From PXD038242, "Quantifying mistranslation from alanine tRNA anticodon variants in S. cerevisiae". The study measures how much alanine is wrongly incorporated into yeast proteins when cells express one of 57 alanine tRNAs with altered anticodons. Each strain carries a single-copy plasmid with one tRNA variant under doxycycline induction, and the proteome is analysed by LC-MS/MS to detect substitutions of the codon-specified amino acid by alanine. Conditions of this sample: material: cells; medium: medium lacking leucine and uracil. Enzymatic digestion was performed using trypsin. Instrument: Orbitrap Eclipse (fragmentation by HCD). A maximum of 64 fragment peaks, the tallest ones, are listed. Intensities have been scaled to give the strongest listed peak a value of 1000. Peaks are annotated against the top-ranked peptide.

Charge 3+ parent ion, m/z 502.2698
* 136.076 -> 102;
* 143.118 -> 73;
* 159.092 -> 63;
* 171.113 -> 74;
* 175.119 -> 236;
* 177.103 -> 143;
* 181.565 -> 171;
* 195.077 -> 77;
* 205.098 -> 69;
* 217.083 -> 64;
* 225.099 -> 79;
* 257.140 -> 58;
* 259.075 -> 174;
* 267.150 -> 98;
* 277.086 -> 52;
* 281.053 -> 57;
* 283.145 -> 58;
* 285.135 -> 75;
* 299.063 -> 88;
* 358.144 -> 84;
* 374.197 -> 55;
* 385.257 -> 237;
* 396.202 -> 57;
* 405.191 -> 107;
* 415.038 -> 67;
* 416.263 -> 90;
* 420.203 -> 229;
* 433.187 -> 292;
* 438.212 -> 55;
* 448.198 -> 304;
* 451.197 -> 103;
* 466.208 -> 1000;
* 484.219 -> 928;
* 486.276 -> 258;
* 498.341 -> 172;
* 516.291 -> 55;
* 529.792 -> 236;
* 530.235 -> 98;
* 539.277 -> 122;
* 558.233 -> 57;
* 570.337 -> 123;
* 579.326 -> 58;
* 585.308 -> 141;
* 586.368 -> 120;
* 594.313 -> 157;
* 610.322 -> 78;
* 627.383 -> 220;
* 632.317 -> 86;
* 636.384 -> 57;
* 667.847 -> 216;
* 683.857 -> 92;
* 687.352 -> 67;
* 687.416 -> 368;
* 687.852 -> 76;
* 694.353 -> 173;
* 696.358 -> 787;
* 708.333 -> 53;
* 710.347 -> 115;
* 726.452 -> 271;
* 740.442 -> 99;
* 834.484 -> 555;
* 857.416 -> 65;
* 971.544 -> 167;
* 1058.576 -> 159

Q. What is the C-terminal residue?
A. It is arginine (R).

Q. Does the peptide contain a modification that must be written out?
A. Yes, the peptide carries acetylation on K9.

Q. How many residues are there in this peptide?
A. The peptide is 12 residues long.

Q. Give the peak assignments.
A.
175.119,y1 +R
416.263,y3 +QL
586.368,y4 +K[+42.0106]
687.416,y5 +T
834.484,y6 +F
971.544,y7 +H
486.276,y7^2+
1058.576,y8 +S
529.792,y8^2+
594.313,y9^2+ +E
667.847,y10^2+ +F
696.358,y11^2+ +G
171.113,b2 +LG
585.308,y9-H2O^2+
687.352,y11-H2O^2+
687.852,y11-NH3^2+
143.118,a2

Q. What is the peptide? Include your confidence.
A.
1) LGFESHFTK[+42.0106]QLR, very high